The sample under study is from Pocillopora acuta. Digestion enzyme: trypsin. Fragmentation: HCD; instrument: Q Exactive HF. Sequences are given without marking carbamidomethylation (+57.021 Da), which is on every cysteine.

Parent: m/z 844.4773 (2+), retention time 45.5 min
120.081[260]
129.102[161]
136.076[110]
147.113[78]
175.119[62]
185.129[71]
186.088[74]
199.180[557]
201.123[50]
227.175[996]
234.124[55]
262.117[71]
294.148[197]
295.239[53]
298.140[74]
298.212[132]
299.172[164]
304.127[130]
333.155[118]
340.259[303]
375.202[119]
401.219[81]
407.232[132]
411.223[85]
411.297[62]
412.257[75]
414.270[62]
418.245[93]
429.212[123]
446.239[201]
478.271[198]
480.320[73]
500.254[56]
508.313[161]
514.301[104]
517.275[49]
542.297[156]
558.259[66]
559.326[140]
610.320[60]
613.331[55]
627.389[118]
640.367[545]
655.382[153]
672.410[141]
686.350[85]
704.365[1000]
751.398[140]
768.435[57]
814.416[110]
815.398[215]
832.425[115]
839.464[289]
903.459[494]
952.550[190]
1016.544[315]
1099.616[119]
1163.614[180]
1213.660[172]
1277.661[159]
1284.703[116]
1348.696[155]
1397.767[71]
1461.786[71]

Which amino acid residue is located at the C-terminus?
Lysine, symbol K.

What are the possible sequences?
ILLANFLAQPEALM[Oxidation]K
Probability: 99%
Runners-up: none found

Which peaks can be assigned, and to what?
| m/z | ion |
|---|---|
| 147.113 | y1 |
| 294.148 | y2 |
| 407.232 | y3 |
| 478.271 | y4 |
| 704.365 | y6 |
| 832.425 | y7 |
| 903.459 | y8 |
| 1016.544 | y9 |
| 1163.614 | y10 |
| 1277.661 | y11 |
| 1348.696 | y12 |
| 1461.786 | y13 |
| 227.175 | b2 |
| 340.259 | b3 |
| 411.297 | b4 |
| 672.410 | b6 |
| 129.102 | y1-H2O |
| 414.270 | y4-CH4SO |
| 640.367 | y6-CH4SO |
| 686.350 | y6-H2O |
| 814.416 | y7-H2O |
| 815.398 | y7-NH3 |
| 839.464 | y8-CH4SO |
| 952.550 | y9-CH4SO |
| 1099.616 | y10-CH4SO |
| 1213.660 | y11-CH4SO |
| 1284.703 | y12-CH4SO |
| 508.313 | b5-NH3 |
| 655.382 | b6-NH3 |
| 199.180 | a2 |
| 185.129 | int. LA |
| 186.088 | int. AN |
| 234.124 | int. NF-CO |
| 262.117 | int. NF |
| 298.140 | int. PEA |
| 298.212 | int. LLA |
| 299.172 | int. LAN |
| 333.155 | int. ANF |
| 375.202 | int. NFL |
| 411.223 | int. PEAL |
| 412.257 | int. LLAN |
| 446.239 | int. LANF |
| 558.259 | int. PEALM[Oxidation] |
| 120.081 | immonium F |

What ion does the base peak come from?
The identity of the m/z 704.365 peak is y6: the last 6 residues (PEALMK), charge 1+.